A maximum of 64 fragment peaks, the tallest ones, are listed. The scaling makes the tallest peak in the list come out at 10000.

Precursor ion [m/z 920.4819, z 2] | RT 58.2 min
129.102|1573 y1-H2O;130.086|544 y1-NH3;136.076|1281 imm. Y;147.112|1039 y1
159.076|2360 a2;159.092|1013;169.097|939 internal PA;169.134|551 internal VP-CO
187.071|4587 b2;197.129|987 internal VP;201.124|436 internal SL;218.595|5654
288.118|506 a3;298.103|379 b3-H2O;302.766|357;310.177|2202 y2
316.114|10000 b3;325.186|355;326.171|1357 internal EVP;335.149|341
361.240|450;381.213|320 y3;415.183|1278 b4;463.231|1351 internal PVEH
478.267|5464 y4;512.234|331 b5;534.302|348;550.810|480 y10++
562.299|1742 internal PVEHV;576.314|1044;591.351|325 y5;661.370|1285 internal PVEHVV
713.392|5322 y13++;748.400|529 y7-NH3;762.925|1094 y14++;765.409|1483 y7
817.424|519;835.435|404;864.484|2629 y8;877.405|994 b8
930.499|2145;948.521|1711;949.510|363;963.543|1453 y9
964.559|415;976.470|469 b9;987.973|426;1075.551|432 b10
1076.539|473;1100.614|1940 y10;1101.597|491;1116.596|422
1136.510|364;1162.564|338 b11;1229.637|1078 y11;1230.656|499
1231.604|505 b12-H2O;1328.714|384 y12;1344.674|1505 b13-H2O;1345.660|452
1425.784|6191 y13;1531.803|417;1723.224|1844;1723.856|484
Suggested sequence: DAEVPVEHVVSSLPAYK (prob. 99%)
PTMs: none; Formula: C83H130N20O27; Calculated monoisotopic mass: 1838.9414 Da; Intensity explained: 76%; Bonds covered: 15 of 16; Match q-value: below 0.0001; Protein's organism: Drosophila melanogaster; Neutral mass: 1838.949 Da

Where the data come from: Taxon: Drosophila melanogaster. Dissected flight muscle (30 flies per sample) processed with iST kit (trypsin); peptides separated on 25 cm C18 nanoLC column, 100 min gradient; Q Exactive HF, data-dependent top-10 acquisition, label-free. The sample: material: flight muscle. Proteolytic enzyme: trypsin. Acquisition details: instrument Q Exactive HF, fragmentation HCD.